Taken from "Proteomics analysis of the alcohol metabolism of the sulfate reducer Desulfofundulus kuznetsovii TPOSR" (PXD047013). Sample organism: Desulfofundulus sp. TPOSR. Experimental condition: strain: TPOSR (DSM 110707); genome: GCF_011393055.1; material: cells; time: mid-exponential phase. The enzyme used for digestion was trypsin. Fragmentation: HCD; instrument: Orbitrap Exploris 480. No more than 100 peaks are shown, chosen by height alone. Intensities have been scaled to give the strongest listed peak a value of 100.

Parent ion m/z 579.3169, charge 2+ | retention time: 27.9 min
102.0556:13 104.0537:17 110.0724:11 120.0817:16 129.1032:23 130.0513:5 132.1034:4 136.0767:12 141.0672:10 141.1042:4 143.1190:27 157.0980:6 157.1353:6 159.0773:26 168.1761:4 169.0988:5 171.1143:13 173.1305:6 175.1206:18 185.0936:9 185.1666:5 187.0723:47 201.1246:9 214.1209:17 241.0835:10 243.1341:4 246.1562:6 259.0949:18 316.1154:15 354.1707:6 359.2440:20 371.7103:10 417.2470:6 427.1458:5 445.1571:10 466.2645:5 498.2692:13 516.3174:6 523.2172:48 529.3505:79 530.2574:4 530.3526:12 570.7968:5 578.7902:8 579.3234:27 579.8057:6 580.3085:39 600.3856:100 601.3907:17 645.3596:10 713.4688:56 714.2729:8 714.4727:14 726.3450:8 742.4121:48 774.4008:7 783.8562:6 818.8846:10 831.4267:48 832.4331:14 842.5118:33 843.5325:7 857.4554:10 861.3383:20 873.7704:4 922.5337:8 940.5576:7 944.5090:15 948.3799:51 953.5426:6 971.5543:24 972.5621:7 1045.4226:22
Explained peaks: 175.1206 -> y(1), 246.1562 -> y(2), 359.2440 -> y(3), 529.3505 -> y(5), 600.3856 -> y(6), 713.4688 -> y(7), 842.5118 -> y(8), 971.5543 -> y(9), 187.0723 -> b(2), 316.1154 -> b(3), 445.1571 -> b(4), 953.5426 -> y(9)-H2O, 427.1458 -> b(4)-H2O, 159.0773 -> a(2), 570.7968 -> parent-NH3(2+), 143.1190 -> internal GI-CO, 171.1143 -> internal GI, 241.0835 -> internal EE-H2O, 243.1341 -> internal EL, 259.0949 -> internal EE, 102.0556 -> immonium E, 530.3526 -> y(5) isotope, 601.3907 -> y(6) isotope, 714.4727 -> y(7) isotope, 972.5621 -> y(9) isotope
Proposed peptide: GEEELAGIIAR, near certain, 99%
Mods: none
Theoretical neutral mass: 1156.6088 Da
Matched intensity: 47%
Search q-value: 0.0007
Precursor neutral mass: 1156.619 Da
Peptide ends: one end was not made by the enzyme
Residues whose order the peaks leave open: G1-E2, G7-I8